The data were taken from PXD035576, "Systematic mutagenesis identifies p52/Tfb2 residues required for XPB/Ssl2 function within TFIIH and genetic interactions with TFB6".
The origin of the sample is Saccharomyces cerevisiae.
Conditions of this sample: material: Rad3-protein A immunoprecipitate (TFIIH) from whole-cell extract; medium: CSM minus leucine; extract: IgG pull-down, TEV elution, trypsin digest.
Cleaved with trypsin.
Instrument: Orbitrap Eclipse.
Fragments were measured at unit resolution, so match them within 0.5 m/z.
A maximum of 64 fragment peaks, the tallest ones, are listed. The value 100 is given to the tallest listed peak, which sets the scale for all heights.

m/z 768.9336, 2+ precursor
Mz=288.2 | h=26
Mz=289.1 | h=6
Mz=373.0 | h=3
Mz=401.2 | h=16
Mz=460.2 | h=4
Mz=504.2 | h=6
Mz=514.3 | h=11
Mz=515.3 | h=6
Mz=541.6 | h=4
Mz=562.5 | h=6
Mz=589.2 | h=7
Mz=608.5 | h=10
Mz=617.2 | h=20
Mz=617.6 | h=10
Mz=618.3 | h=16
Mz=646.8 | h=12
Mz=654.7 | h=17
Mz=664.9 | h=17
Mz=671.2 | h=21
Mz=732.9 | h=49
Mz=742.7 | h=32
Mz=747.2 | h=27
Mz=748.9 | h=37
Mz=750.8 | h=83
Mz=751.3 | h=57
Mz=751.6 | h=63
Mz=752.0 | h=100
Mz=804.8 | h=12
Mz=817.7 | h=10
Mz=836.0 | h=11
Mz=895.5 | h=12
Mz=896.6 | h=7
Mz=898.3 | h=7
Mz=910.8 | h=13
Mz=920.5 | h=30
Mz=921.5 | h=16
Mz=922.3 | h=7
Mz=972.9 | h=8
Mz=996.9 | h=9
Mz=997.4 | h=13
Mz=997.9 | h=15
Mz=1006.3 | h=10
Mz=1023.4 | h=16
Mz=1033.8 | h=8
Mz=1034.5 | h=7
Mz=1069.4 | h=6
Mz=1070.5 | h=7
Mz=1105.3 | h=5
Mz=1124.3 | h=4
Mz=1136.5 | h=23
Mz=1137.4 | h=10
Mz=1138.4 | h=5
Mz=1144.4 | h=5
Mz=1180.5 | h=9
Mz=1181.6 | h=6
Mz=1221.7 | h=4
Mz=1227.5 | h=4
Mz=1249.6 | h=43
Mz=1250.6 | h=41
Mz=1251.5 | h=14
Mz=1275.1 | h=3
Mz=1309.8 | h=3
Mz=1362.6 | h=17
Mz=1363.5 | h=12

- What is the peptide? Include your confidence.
  DLQFLFMQLLLR (99%)

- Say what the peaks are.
  288.2 [y2], 401.2 [y3], 504.2 [b4], 514.3 [y4], 589.2 [a5], 617.2 [b5], 654.7 [y10^2], 895.5 [b7], 896.6 [b7 iso1], 920.5 [y7], 921.5 [y7 iso1], 1006.3 [b8-NH3], 1023.4 [b8], 1136.5 [b9], 1137.4 [b9 iso1], 1180.5 [y9], 1181.6 [y9 iso1], 1221.7 [a10], 1249.6 [b10], 1250.6 [b10 iso1], 1362.6 [b11], 1363.5 [b11 iso1]

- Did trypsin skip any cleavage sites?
  It has none.

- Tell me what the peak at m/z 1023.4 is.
  The ion b8 gives the peak at m/z 1023.4; it corresponds to the first 8 residues (DLQFLFMQ), charge 1+.

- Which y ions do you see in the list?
  y2, y3, y4, y7, y9 and y10.